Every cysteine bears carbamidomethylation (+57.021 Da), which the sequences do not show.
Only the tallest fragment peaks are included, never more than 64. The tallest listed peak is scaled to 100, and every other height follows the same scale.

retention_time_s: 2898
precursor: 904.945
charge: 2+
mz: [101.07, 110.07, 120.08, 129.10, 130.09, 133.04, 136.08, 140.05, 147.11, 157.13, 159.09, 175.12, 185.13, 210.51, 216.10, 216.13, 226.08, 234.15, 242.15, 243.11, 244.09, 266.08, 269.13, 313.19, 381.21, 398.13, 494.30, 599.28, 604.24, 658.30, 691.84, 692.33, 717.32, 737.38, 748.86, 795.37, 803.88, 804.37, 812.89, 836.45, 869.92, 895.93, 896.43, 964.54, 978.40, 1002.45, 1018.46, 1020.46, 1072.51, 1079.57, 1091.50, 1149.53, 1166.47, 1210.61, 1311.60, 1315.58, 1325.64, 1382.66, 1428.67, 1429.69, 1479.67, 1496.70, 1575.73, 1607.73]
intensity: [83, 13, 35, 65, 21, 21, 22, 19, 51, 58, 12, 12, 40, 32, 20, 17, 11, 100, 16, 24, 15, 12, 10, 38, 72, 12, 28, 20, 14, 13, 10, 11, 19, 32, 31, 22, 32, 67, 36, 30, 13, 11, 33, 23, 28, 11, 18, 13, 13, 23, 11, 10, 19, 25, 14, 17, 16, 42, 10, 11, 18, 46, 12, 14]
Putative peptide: ALQNGDMDKVNELFSK (very strong)
Theoretical neutral mass: 1807.8774 Da
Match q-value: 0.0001
From protein: Myotrophin-like (LOC116286781, A0A6P8GY91)
Protein positions: 8-23
Precursor neutral mass: 1807.875 Da
Termini: one end was not made by the enzyme
Residues whose order the peaks leave open: A1-L2, N11-E12
Annotation: [(101.07, "immonium Q"), (120.08, "immonium F"), (129.10, "y1-H2O"), (130.09, "y1-NH3"), (147.11, "y1"), (157.13, "a2"), (185.13, "b2"), (216.10, "int NE-CO"), (216.13, "y2-H2O"), (226.08, "int NE-H2O"), (234.15, "y2"), (242.15, "int LQ"), (243.11, "int QN"), (244.09, "int NE"), (313.19, "b3"), (381.21, "y3"), (494.30, "y4"), (599.28, "b6"), (658.30, "b12^2"), (691.84, "y12^2"), (692.33, "y12^2 M+1"), (737.38, "y6"), (748.86, "y13^2"), (803.88, "y14-H2O^2"), (804.37, "y14-NH3^2"), (812.89, "y14^2"), (836.45, "y7"), (895.93, "parent-H2O^2"), (896.43, "parent-NH3^2"), (964.54, "y8"), (1072.51, "b10"), (1079.57, "y9"), (1210.61, "y10"), (1315.58, "b12"), (1325.64, "y11"), (1382.66, "y12"), (1428.67, "b13"), (1479.67, "y13-NH3"), (1496.70, "y13"), (1575.73, "b14"), (1607.73, "y14-NH3")]

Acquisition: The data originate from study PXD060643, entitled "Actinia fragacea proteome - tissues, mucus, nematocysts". The sample comes from Actinia fragacea. Recorded for this sample: extract: SDT buffer protein extract, trypsin digest. The digestion used trypsin. Instrument: Q Exactive HF; fragmentation: HCD.